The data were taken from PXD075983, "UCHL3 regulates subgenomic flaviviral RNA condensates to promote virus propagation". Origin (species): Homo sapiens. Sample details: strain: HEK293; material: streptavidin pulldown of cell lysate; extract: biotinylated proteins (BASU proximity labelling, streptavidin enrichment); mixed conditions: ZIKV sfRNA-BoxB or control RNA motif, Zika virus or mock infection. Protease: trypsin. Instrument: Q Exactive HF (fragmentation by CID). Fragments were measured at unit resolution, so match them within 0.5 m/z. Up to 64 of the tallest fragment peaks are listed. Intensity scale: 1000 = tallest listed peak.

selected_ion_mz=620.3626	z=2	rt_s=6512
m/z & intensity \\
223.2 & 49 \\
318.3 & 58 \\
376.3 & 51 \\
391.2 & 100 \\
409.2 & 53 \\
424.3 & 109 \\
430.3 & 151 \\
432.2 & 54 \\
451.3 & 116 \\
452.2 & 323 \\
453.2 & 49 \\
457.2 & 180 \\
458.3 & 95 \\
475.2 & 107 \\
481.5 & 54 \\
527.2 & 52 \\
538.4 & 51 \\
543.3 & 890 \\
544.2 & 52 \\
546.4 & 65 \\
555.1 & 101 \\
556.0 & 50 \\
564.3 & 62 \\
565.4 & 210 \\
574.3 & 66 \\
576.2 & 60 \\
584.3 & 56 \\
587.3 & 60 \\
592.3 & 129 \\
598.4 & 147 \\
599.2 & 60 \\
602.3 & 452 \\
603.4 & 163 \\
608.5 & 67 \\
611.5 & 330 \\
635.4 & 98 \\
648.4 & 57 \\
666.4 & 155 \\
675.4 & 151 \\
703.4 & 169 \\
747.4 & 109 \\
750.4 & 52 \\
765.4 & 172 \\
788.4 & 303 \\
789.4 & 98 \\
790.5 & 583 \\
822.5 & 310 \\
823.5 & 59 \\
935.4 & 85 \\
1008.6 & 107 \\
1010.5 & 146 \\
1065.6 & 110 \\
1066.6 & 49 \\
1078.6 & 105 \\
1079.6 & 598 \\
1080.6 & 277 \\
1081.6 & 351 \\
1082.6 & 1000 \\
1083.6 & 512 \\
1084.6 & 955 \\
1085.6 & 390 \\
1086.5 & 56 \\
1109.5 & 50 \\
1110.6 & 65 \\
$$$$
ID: (tmtpro)-FITVGWGR
Confidence: 99%
Chemical formula: C53[13C]7H91N13[15N]2O13
Precursor mass error: +0.8 ppm
Cleavages seen: 7 of 7
Taxon: Homo sapiens
Neutral mass: 1238.711 Da
Order not shown by the fragments: none
Peak identities: 611.5 precursor-H2O(2+), 452.2 b(1), 822.5 b(5), 788.4 y(7), 565.4 b(2), 457.2 y(4)-H2O, 765.4 b(4), 666.4 b(3), 675.4 y(6), 1065.6 b(7), 424.3 a(1), 747.4 b(4)-H2O, 1008.6 b(6), 475.2 y(4), 789.4 y(7) isotope, 574.3 y(5), 823.5 b(5) isotope, 648.4 b(3)-H2O, 1066.6 b(7) isotope, 453.2 b(1) isotope